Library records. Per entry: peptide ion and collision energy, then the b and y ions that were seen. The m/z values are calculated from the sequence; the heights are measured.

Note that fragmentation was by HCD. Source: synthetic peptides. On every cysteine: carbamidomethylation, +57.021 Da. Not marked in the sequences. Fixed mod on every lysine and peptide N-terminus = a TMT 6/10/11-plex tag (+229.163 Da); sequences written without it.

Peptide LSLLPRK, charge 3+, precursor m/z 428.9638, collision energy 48
315.218 5 y3++
343.254 39 b1
371.760 1 y4++
376.276 38 y1
428.303 1 y5++
430.286 100 b2
471.819 3 y6++
543.370 28 b3
629.430 2 y3
656.454 6 b4
942.630 1 y6

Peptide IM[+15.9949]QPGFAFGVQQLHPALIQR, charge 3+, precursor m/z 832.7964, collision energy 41
175.119 16 y1
303.178 5 y2
343.254 12 b1
349.221 1 y6++
416.262 5 y3
417.751 1 y7++
490.290 10 b2
529.346 6 y4
600.383 8 y5
618.348 24 b3
697.436 100 y6
772.422 24 b5
834.494 33 y7
891.494 4 y16++
919.491 14 b6
947.578 15 y8
990.528 21 b7
1075.637 14 y9
1137.596 5 b8
1194.618 9 b9
1203.696 11 y10
1293.686 4 b10
1359.786 6 y12
1506.854 2 y13

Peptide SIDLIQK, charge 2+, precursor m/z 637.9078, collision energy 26
317.202 19 b1
376.276 20 y1
430.286 22 b2
504.334 36 y2
545.313 100 b3
617.418 21 y3
658.397 16 b4
730.502 88 y4
771.481 26 b5
845.529 23 y5
899.540 22 b6
958.613 7 y6

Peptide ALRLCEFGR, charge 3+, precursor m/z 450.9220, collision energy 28
175.119 43 y1
190.108 3 y3++
232.140 20 y2
285.700 48 b3++
301.207 17 b1
334.645 14 y5++
342.242 6 b4++
379.209 88 y3
391.187 6 y6++
414.291 24 b2
422.257 18 b5++
469.237 4 y7++
486.779 100 b6++
508.251 52 y4
525.779 14 y8++
560.313 40 b7++
588.823 85 b8++
668.282 34 y5
781.366 17 y6

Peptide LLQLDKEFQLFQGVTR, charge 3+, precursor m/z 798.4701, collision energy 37
175.119 29 y1
276.167 6 y2
343.254 45 b1
375.235 2 y3
432.257 11 y4
456.338 26 b2
560.315 10 y5
584.397 27 b3
585.387 17 b6++
649.908 35 b7++
697.481 9 b4
707.383 18 y6
723.442 19 b8++
787.471 53 b9++
791.451 100 y11++
812.508 52 b5
820.468 18 y7
844.013 36 b10++
848.965 13 y12++
905.507 15 y13++
917.548 18 b11++
948.526 15 y8
969.536 22 y14++
981.577 13 b12++
1010.088 20 b13++
1026.078 39 y15++
1059.622 6 b14++
1095.595 22 y9
1110.146 22 b15++
1224.637 10 y10
1298.808 1 b7
1581.895 2 y11
1696.922 2 y12
1810.006 1 y13

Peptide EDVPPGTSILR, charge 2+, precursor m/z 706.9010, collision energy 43
175.119 32 y1
288.203 4 y2
359.213 13 b1
372.224 1 y7++
401.287 2 y3
474.240 100 b2
488.319 4 y4
573.308 38 b3
589.367 1 y5
646.388 3 y6
670.361 5 b4
743.441 9 y7
840.494 22 y8
925.483 1 b7
939.562 23 y9
1012.515 2 b8
1054.589 3 y10

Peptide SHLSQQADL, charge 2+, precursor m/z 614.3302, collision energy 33
132.102 5 y1
247.129 10 y2
317.202 6 b1
318.166 2 y3
327.692 16 b4++
391.722 39 b5++
446.225 4 y4
454.261 37 b2
455.751 100 b6++
491.269 37 b7++
548.783 56 b8++
567.345 44 b3
654.377 31 b4
782.436 30 b5
910.494 8 b6
981.531 2 b7
1096.558 1 b8

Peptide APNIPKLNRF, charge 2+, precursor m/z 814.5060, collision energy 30
301.207 100 b1
322.187 2 y2
398.260 2 b2
436.230 2 y3
502.316 3 y6++
512.303 9 b3
549.314 2 y4
596.895 2 b7++
625.387 16 b4
653.916 2 b8++
664.406 71 y9++
731.967 28 b9++
906.572 2 y5
1003.625 30 y6
1116.709 3 y7
1327.805 75 y9

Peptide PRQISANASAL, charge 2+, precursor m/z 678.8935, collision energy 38
132.102 14 y1
203.139 17 y2
290.171 3 y3
406.253 8 b5++
441.772 10 b6++
483.324 2 b2
498.793 100 b7++
534.312 61 b8++
577.828 67 b9++
611.383 2 b3
613.346 16 b10++
724.467 2 b4
811.499 4 b5
882.536 7 b6
996.579 12 b7
1067.616 5 b8
1154.648 4 b9
1225.685 2 b10

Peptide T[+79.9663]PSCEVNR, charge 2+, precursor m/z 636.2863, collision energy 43
175.119 67 y1
289.162 13 y2
388.230 34 y3
411.184 28 b1
431.198 3 y7++
517.273 13 y4
677.304 19 y5
764.336 46 y6
861.388 100 y7
884.342 3 b5
983.411 5 b6

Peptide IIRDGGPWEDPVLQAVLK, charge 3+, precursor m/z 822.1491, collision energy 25
343.254 2 b1
364.237 6 b4++
376.276 14 y1
489.360 21 y2
548.868 3 y8++
562.824 2 b8++
588.428 16 y3
627.346 9 b9++
659.465 21 y4
684.859 100 b10++
727.466 2 b4
733.385 12 b11++
782.920 27 b12++
787.524 15 y5

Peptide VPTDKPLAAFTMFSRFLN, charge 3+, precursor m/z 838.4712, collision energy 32
133.061 3 y1
246.145 2 y2
329.239 100 b1
500.316 23 b5++
548.842 3 b6++
605.384 14 b7++
636.346 3 y5
640.903 20 b8++
642.366 37 b4
676.421 13 b9++
749.955 8 b10++
783.415 3 y6
800.479 19 b11++
865.999 4 b12++
914.455 3 y7
936.524 27 y14++
939.534 2 b13++
983.050 1 b14++
1015.503 4 y8
1093.088 32 y17++
1162.571 3 y9
1233.609 3 y10
1304.646 2 y11
1514.782 1 y13

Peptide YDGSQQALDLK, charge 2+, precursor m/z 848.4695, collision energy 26
376.276 27 y1
393.234 16 b1
489.360 100 y2
508.260 53 b2
565.282 4 b3
604.387 17 y3
652.314 7 b4
717.471 10 y4
780.373 10 b5
788.508 13 y5
908.431 12 b6
916.567 7 y6
979.468 10 b7
1044.625 3 y7
1092.552 9 b8
1131.657 2 y8
1188.679 25 y9
1207.579 53 b9
1303.706 9 y10
1320.663 8 b10